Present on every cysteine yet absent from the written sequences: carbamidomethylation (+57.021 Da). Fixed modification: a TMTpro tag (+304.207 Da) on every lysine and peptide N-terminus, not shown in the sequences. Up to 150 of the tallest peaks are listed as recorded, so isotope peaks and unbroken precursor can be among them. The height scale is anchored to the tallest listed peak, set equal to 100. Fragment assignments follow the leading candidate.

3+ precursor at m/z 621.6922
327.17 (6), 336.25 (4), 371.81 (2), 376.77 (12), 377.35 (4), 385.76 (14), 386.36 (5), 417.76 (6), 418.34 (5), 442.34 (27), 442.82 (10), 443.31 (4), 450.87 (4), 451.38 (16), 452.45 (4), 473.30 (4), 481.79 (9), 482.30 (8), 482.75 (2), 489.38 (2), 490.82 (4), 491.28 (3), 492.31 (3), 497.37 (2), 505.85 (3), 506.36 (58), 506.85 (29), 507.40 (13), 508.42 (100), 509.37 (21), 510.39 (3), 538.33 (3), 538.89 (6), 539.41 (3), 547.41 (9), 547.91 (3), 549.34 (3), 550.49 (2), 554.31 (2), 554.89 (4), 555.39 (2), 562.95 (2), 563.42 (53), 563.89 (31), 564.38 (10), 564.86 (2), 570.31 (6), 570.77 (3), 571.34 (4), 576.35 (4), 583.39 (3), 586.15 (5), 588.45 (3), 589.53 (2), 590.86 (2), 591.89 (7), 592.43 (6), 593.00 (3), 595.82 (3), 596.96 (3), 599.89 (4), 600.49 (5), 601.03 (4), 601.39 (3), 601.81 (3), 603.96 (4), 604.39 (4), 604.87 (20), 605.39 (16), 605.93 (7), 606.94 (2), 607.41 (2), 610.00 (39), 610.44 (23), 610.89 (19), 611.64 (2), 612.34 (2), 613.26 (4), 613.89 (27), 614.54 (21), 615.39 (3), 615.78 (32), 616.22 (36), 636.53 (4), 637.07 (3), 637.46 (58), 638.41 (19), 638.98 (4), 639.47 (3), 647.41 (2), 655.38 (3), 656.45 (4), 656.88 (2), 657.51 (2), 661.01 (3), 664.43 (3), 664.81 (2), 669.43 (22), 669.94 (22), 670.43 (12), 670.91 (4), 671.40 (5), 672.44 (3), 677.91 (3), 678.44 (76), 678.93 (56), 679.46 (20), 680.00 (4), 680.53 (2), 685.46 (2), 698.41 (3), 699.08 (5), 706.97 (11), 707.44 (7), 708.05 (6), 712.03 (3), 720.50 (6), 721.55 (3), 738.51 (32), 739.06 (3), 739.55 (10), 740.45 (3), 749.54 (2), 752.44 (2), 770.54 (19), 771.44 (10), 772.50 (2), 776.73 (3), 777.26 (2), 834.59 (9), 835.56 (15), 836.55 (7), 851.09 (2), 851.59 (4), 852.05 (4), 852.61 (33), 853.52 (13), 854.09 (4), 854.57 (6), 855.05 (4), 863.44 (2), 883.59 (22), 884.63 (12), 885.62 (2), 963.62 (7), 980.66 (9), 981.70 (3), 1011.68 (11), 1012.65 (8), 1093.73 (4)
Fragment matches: 451.38 is y1 +K; 508.42 is y2 +G; 637.46 is y3 +E; 738.51 is y4 +T; 852.61 is y5 +N; 980.66 is y6 +Q; 1093.73 is y7 +L; 547.41 is y7^2; 570.31 is b2 +HQ; 770.54 is b4 +TV; 385.76 is b4^2; 883.59 is b5 +L; 1011.68 is b6 +Q; 506.36 is b6^2; 563.42 is b7^2 +N; 613.89 is b8^2 +T; 678.44 is b9^2 +E; 706.97 is b10^2 +G; 835.56 is y5-NH3; 481.79 is y6-H2O^2; 604.87 is b8-H2O^2; 669.43 is b9-H2O^2; 442.34 is b1 or b5^2; 615.78 is parent-H2O^3; 452.45 is y1 isotope; 509.37 is y2 isotope; 638.41 is y3 isotope; 771.44 is b4 isotope; 836.55 is y5-NH3 isotope; 853.52 is y5 isotope; 884.63 is b5 isotope; 981.70 is y6 isotope; 1012.65 is b6 isotope
ID: HQTVLQNTEGK, probability 0.99
Cleavages seen: 8 of 10
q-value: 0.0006
Protein: Serotransferrin (TF, F7DHR8)
Protein positions: 554-564
Taxon: Macaca mulatta
Observed mass: 1862.055 Da

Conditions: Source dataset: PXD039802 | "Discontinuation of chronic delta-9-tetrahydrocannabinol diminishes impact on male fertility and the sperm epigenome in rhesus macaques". The biological source of the sample is Macaca mulatta. Sample conditions: run type: fraction series; material: seminal fluid; mixed conditions: pre-THC, moderate THC, heavy THC and post-discontinuation samples plus pooled reference. The proteins had been digested by trypsin. Source instrument: Orbitrap Fusion. Fragment m/z values are accurate only to about 0.5.